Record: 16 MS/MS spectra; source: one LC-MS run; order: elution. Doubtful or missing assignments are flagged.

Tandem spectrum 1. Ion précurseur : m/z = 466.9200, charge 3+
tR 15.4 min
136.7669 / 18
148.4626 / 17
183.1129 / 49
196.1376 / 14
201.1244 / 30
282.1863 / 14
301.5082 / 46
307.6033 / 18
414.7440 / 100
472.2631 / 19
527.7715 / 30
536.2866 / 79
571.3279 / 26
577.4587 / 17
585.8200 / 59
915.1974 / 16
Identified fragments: 201.12 a2, 414.74 y6^2+, 527.77 y8-NH3^2+, 536.29 y8^2+, 571.33 y4, 585.82 y9^2+
Candidates, best first:
1. EVVQDTRPNK[Carbamidomethyl]R (confidence 70%)

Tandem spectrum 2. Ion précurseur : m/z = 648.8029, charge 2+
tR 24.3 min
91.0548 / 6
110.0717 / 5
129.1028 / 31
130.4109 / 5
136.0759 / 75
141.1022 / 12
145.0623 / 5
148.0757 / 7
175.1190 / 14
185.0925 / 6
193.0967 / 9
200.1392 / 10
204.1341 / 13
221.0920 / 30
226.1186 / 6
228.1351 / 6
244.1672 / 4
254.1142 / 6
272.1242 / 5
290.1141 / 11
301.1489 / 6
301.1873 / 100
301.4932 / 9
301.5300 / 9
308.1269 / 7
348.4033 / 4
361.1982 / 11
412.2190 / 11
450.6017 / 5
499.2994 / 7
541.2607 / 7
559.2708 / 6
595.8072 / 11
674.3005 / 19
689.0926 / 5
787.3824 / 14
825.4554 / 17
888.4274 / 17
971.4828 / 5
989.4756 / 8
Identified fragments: 136.08 imm Y, 145.06 int. GS, 193.10 a2, 204.13 y1, 221.09 b2, 290.11 b3-H2O, 301.19 y2, 308.13 b3, 412.22 y3-H2O, 541.26 y4-H2O, 559.27 y4, 674.30 y5, 787.38 y6, 888.43 y7, 989.48 y8
Candidates, best first:
1. YGSTTIDEEPK[Carbamidomethyl] (confidence 70%)

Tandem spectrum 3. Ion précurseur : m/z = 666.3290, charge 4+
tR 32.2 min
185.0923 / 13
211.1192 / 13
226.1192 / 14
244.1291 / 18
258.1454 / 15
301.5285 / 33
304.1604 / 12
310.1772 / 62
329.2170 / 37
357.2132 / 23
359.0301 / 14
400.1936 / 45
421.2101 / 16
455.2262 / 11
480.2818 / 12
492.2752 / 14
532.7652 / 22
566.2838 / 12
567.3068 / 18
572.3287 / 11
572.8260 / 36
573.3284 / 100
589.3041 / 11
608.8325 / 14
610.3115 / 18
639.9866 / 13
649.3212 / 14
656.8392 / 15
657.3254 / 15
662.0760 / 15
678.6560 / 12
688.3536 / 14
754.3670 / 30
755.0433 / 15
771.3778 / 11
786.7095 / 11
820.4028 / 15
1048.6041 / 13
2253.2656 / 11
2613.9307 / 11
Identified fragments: 211.12 b2-NH3, 304.16 y2, 400.19 b4, 532.77 b10^2+, 589.30 b11^2+, 610.31 b6-NH3, 786.71 b20^3+
Candidates, best first:
1. ARGDARPPNEIPEDERDYYLER with an M+1 precursor (confidence 60%)

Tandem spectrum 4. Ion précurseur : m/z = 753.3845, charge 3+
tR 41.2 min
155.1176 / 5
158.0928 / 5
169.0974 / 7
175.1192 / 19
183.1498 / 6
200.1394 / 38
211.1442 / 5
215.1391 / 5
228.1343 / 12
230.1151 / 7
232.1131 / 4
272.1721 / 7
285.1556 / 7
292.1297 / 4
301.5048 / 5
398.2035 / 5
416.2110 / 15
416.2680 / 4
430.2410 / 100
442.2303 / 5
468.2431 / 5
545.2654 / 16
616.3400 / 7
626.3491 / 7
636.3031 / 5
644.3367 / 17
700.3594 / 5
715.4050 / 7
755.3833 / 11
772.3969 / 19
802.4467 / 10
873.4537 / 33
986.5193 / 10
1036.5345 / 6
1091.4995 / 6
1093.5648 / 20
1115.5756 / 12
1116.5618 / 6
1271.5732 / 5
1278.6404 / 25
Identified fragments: 158.09 y1-NH3, 169.10 int. PA, 175.12 y1, 183.15 int. PL-CO, 200.14 int. QV-CO, 211.14 int. PL, 215.14 int. LT, 228.13 int. QV, 230.12 int. TQ, 398.20 b4-H2O, 416.21 b4, 430.24 y4, 442.23 b8^2+, 468.24 int. PLEQ, 545.27 y5, 626.35 b6, 636.30 b11^2+, 644.34 y6, 755.38 b7, 772.40 y7, 873.45 y8, 986.52 y9, 1115.58 y10, 1271.57 b11
Candidates, best first:
1. TGKEPLEQC[Carbamidomethyl]VELTQVDPASR with an M+1 precursor (confidence 90%)
PTMs: carbamidomethylation on C9
Chemical formula: C94H157N27O35S

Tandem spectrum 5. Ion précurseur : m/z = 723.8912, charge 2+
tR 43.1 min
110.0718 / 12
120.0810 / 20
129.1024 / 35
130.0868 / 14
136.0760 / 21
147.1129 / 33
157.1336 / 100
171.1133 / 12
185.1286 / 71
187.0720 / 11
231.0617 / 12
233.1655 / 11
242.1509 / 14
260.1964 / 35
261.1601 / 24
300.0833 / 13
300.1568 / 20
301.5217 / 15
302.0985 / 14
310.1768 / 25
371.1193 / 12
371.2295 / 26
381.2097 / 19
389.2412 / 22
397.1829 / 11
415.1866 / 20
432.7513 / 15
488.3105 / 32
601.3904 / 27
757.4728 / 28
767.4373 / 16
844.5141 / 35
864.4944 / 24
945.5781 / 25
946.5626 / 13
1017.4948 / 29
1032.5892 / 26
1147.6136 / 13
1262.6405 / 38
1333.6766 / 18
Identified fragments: 129.10 y1-H2O, 130.09 y1-NH3, 147.11 y1, 157.13 a2, 185.13 b2, 187.07 int. AD, 231.06 int. DD, 260.20 y2, 300.16 b3, 302.10 int. ADD, 371.23 y3-H2O, 389.24 y3, 415.19 b4, 488.31 y4, 601.39 y5, 757.47 y7, 844.51 y8, 945.58 y9, 1032.59 y10, 1147.61 y11, 1262.64 y12, 1333.68 y13
Candidates, best first:
1. IADDSTSGVIVELK (confidence 99%)
PTMs: none
Chemical formula: C62H107N15O24

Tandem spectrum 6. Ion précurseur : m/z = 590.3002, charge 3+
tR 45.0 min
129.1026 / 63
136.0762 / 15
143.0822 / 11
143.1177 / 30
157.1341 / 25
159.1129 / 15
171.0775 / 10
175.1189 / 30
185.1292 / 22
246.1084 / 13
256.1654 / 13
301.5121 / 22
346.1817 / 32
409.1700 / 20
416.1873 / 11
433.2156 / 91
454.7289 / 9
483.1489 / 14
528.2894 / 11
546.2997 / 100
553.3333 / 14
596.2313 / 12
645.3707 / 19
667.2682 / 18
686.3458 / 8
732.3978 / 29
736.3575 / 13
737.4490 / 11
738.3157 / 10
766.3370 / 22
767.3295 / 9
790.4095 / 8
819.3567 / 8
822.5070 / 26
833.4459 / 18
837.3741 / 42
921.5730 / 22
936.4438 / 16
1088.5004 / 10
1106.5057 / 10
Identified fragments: 143.12 a2, 157.13 int. LA-CO, 175.12 y1, 185.13 int. LA, 346.18 y3, 416.19 y4-NH3, 433.22 y4, 483.15 int. N[Deamidated]DHD, 528.29 y5-H2O, 546.30 y5, 645.37 y6, 732.40 y7, 766.34 b7, 819.36 b8-H2O, 833.45 y8, 837.37 b8, 936.44 b9, 1106.51 b11-H2O
Candidates, best first:
1. AVN[Deamidated]DHDLAVTSVLSGNR (confidence 90%)
PTMs: deamidation on N3
Chemical formula: C73H121N23O28

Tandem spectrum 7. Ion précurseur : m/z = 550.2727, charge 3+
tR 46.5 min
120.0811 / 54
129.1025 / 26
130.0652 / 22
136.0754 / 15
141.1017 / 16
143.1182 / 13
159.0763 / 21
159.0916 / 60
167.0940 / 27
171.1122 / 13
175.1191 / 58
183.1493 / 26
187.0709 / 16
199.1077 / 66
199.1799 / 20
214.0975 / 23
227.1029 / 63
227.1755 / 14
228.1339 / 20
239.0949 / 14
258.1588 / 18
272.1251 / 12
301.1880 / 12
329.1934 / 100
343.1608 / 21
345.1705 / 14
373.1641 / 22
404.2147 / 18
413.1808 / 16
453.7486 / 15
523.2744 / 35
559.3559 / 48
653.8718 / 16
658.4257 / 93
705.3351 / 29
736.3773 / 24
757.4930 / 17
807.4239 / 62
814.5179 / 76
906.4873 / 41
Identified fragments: 159.09 imm W, 175.12 y1, 329.19 y3, 404.21 y7^2+, 413.18 int. PEW, 453.75 y8^2+, 523.27 y4, 807.42 y7, 906.49 y8
Candidates, best first:
1. GSPEWWVANVH[Carbamidomethyl]PGR (confidence 40%)

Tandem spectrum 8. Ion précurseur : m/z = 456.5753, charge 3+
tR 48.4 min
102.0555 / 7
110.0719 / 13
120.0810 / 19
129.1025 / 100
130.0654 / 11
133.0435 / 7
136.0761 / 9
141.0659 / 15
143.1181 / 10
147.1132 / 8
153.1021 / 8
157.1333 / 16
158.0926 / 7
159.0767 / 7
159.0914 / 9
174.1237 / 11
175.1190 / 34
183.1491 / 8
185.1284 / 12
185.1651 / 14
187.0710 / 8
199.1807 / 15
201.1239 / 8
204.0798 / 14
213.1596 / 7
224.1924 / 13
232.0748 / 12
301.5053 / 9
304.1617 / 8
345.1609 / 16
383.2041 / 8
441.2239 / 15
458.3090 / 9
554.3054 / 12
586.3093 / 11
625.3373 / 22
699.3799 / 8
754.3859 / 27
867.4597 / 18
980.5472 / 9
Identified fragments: 102.06 imm E, 110.07 imm H, 129.10 a1, 133.04 imm C(cam), 157.13 int. AL-CO, 158.09 y1-NH3, 175.12 y1, 185.13 int. AL, 204.08 int. C[Carbamidomethyl]A-CO, 232.07 int. C[Carbamidomethyl]A, 304.16 y2, 345.16 int. C[Carbamidomethyl]AL, 441.22 y3, 554.31 y4, 625.34 y5, 754.39 y6, 867.46 y7, 980.55 y8
Candidates, best first:
1. [Carbamidomethyl]-VC[Carbamidomethyl]ALLEALHER (confidence 70%)

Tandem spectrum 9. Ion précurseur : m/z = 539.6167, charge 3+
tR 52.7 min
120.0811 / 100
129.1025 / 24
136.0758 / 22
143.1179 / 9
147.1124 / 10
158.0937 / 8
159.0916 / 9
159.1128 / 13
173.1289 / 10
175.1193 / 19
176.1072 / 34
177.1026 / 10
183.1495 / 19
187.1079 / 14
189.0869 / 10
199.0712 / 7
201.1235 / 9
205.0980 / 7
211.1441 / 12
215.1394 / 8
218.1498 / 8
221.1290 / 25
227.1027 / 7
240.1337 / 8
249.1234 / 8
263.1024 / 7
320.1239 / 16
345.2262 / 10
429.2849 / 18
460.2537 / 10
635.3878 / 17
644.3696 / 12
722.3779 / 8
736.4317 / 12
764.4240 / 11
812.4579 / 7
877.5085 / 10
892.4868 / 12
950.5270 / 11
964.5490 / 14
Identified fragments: 120.08 imm F, 129.10 y1-H2O, 136.08 imm Y, 147.11 y1, 159.11 y3^2+, 201.12 y2-NH3, 218.15 y2, 221.13 a2, 249.12 b2, 320.12 int. GFD, 736.43 y6, 950.53 y8
Candidates, best first:
1. FTGFDVDVAK[Carbamidomethyl]YVAK (confidence 35%)

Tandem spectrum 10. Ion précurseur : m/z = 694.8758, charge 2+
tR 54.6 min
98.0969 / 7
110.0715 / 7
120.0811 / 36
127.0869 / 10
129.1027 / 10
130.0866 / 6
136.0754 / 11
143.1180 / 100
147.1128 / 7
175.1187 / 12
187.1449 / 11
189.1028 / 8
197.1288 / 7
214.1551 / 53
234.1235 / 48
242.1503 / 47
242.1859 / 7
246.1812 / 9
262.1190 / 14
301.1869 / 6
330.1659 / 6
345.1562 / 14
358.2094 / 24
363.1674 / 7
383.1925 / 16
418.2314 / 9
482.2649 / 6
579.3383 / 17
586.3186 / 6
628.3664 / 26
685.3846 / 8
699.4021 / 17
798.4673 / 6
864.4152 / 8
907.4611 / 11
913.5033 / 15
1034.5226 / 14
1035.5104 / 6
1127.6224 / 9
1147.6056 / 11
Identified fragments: 120.08 imm F, 129.10 y1-H2O, 130.09 y1-NH3, 147.11 y1, 234.12 a2, 246.18 y2, 262.12 b2, 330.17 int. TID, 345.16 b3-H2O, 363.17 b3, 383.19 int. DVAP, 418.23 y4, 628.37 y6, 699.40 y7, 798.47 y8, 913.50 y9, 1127.62 y11
Candidates, best first:
1. [Carbamidomethyl]-GFTIDVAPIGDVK (confidence 65%)

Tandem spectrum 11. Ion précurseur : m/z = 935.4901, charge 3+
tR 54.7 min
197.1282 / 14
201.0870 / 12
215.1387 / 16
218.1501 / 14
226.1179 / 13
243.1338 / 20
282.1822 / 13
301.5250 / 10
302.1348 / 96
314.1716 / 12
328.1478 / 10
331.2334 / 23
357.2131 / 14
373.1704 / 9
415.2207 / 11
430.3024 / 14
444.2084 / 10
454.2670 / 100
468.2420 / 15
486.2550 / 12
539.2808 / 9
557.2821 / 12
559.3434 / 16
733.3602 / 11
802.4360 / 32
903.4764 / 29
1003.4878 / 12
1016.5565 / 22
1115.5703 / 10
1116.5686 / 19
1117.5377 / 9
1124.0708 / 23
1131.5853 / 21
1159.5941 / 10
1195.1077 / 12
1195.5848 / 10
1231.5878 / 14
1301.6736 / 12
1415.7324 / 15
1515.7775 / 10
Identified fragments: 197.13 int. LT-H2O, 201.09 int. AE, 215.14 int. LT, 218.15 y2, 243.13 int. EI, 282.18 int. APL, 302.13 b3, 314.17 int. AEI, 331.23 y3, 415.22 b4, 430.30 y4, 468.24 b5-H2O, 486.26 b5, 539.28 b6-H2O, 557.28 b6, 559.34 y5, 802.44 y8, 903.48 y9, 1016.56 y10, 1115.57 y22-NH3^2+, 1124.07 y22^2+, 1131.59 y11, 1159.59 y23^2+, 1195.11 y24^2+, 1301.67 y13, 1415.73 y14
Candidates, best first:
1. TAEIAAPLAAHQDVNGIDLTGADEVLAK with an M+1 precursor (confidence 99%)
PTMs: none
Chemical formula: C121H199N33O43

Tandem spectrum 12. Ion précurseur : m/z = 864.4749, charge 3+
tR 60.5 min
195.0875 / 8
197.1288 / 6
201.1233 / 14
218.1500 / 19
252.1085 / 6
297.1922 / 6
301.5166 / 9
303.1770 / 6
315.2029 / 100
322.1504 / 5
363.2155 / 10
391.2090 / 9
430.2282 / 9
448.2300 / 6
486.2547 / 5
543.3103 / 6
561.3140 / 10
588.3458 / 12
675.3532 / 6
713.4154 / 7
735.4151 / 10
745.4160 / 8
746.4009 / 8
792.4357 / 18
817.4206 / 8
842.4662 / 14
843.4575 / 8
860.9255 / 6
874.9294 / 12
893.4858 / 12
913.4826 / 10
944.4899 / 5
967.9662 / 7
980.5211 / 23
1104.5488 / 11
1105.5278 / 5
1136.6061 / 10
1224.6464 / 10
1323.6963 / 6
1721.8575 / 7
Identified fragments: 201.12 b2, 297.19 int. AKP, 486.25 b5, 588.35 y6, 735.42 y7, 792.44 y8, 893.49 y9, 980.52 y10, 1136.61 y12
Candidates, best first:
1. SIVDALAAKPEPVYGVSTGFGALATR with an M+1 precursor (confidence 90%)
PTMs: none
Chemical formula: C117H188N30O36
Species: Streptomyces peucetius

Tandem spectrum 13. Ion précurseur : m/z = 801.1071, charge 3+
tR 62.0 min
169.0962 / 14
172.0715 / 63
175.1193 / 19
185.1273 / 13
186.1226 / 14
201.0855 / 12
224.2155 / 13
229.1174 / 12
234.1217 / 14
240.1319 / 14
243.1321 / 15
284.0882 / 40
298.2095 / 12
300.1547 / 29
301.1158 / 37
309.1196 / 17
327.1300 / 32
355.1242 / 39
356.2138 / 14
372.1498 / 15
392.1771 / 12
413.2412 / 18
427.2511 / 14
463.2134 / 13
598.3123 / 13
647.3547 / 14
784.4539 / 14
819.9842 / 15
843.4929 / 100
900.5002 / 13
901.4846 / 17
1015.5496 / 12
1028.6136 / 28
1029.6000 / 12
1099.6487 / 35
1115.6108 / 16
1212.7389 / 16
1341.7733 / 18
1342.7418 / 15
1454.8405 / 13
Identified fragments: 172.07 b2, 185.13 int. LA, 201.09 int. EA, 229.12 int. DL, 243.13 int. LE, 284.09 b3-NH3, 300.15 int. DLA, 301.12 b3, 355.12 b4-NH3, 372.15 b4, 413.24 y9-H2O^2+, 819.98 y16^2+, 843.49 y9, 1028.61 y10, 1099.65 y11, 1115.61 y21^2+, 1212.74 y12, 1341.77 y13, 1454.84 y14
Candidates, best first:
1. GNEAYDLALLELAK[Carbamidomethyl]PVTGTAAVK (confidence 40%)

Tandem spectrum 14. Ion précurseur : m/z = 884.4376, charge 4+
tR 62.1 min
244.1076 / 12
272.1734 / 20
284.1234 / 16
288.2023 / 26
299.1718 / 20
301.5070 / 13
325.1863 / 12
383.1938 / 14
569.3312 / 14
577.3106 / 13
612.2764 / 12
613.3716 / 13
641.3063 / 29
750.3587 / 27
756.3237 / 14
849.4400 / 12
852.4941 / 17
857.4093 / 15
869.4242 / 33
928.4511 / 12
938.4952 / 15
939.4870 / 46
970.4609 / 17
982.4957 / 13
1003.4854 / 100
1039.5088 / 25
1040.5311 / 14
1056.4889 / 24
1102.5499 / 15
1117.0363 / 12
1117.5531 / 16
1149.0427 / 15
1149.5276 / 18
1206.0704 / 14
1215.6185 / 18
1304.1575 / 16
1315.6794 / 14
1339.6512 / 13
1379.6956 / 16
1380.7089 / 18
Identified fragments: 284.12 int. DAP, 299.17 b3, 383.19 int. DAPV, 577.31 y5-CH4SO, 612.28 b6-NH3, 641.31 y5, 750.36 y13-NH3^2+, 756.32 y6, 857.41 b8, 869.42 y7, 928.45 b9, 970.46 y17^2+, 982.50 y8, 1056.49 y19^2+, 1117.55 y31^3+, 1149.53 y21^2+, 1206.07 y22^2+, 1304.16 y24^2+, 1339.65 y25^2+, 1379.70 y12, 1380.71 y12 iso1
Candidates, best first:
1. LANSGWIDAPVIN[Deamidated]AGDGTHQHPTQALLDAFTM[Oxidation]R (confidence 65%)
2. LANSGWIDAPVINAGDGTHQHPTQALLDAFTM[Oxidation]R with an M+1 precursor (confidence 20%)
A deamidated peptide is hard to tell from a heavier isotope of the unmodified one.
Species: Streptomyces peucetius

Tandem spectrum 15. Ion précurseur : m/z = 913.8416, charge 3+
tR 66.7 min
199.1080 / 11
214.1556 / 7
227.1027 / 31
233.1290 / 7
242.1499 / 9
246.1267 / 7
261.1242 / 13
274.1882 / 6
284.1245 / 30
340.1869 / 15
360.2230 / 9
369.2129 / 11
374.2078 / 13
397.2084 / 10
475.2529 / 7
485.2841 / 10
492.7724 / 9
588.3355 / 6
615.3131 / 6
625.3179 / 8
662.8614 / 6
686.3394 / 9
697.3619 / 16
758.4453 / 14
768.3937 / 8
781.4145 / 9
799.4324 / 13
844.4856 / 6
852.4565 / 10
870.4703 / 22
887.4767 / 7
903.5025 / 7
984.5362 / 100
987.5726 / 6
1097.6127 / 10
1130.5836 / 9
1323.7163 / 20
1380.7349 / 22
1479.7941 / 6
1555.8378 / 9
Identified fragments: 199.11 int. PE-CO, 214.16 int. QL-CO, 227.10 int. PE, 233.13 int. PY-CO, 242.15 int. QL, 261.12 int. PY, 284.12 int. GPE, 340.19 int. PEL, 360.22 y4, 374.21 int. PYL, 397.21 int. GPEL, 475.25 y5, 492.77 y10^2+, 588.34 y6, 625.32 int. PEGLLD, 758.45 y8, 870.47 y9-NH3, 887.48 y9, 984.54 y10, 1097.61 y11, 1323.72 y13, 1380.73 y14, 1479.79 y15
Candidates, best first:
1. GSGSVQLALAPYLVGPELPEGLLDAAAK with an M+3 precursor (confidence 90%)
PTMs: none
Chemical formula: C124H202N30O39
Species: Streptomyces peucetius

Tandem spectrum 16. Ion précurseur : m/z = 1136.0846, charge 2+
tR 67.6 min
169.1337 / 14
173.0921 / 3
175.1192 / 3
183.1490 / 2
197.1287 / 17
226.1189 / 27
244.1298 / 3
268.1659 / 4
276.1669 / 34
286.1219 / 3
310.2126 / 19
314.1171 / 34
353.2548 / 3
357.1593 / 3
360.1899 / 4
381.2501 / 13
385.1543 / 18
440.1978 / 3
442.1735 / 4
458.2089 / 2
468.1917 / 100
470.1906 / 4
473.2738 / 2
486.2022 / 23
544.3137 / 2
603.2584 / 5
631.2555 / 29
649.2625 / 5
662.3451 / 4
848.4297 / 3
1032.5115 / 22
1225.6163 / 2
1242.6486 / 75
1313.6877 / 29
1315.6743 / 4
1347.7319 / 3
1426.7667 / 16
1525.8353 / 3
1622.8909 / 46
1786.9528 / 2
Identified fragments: 169.13 int. PV-CO, 173.09 int. AT, 175.12 y1, 197.13 int. PV, 226.12 int. AAT-H2O, 244.13 int. AAT, 276.17 y2, 286.12 a3, 310.21 int. PVL, 314.12 b3, 357.16 a4, 360.19 int. YPV, 381.25 int. PVLA, 385.15 b4, 458.21 a5, 468.19 b5-H2O, 473.27 int. YPVL, 486.20 b5, 631.26 b6-H2O, 649.26 b6, 662.35 y6, 848.43 y7, 1032.51 y9, 1225.62 y11-NH3, 1242.65 y11, 1313.69 y12, 1426.77 y13, 1525.84 y14, 1622.89 y15
Candidates, best first:
1. C[Pyro-carbamidomethyl]VAATYPVLAPLPSWGLTDTR (confidence 70%)

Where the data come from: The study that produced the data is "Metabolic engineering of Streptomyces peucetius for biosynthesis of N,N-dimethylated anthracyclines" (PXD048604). Sample: Streptomyces peucetius subsp. caesius. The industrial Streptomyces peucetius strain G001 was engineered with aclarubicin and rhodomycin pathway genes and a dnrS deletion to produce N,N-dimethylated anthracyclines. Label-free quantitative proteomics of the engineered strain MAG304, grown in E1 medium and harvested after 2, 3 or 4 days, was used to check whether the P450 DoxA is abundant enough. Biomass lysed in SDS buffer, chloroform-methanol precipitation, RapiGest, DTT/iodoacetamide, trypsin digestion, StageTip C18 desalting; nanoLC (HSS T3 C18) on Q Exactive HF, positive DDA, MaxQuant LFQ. Peptides were produced with trypsin as the protease. Acquired on Q Exactive HF with HCD.